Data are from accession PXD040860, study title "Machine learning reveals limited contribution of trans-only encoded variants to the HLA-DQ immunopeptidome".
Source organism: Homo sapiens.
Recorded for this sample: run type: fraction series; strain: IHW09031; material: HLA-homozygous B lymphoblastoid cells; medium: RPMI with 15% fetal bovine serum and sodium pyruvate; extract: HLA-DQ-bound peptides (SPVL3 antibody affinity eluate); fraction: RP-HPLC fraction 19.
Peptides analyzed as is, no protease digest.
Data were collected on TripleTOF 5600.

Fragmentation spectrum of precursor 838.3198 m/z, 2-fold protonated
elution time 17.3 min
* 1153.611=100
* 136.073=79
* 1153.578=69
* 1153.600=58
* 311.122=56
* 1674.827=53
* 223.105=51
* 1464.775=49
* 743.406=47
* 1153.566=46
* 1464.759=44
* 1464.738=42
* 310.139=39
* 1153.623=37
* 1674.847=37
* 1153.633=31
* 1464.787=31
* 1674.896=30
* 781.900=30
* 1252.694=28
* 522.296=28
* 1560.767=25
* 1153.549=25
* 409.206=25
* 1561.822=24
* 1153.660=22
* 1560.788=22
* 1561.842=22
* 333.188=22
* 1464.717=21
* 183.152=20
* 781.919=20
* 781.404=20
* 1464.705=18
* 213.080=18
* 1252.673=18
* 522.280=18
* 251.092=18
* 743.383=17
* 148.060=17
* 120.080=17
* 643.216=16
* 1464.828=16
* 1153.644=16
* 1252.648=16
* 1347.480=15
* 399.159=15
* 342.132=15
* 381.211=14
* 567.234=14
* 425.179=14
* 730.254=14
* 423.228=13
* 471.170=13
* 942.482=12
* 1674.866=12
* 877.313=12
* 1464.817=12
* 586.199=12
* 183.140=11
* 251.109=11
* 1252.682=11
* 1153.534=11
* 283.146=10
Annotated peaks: 148.060 = y1 +E, 311.122 = y2 +Y, 399.159 = b4, 643.216 = b6 +ED, 730.254 = b7 +S, 877.313 = b8 +F, 1347.480 = b13-H2O, 120.080 = immonium F, 136.073 = immonium Y
Matches: {"GPEDEDSFSNAESYE": "fairly confident, 90%"}
Mods: none
Theoretical neutral mass: 1674.6169 Da
Matched intensity: 14%
Bond coverage: 6 of 14
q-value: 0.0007
Organism: Homo sapiens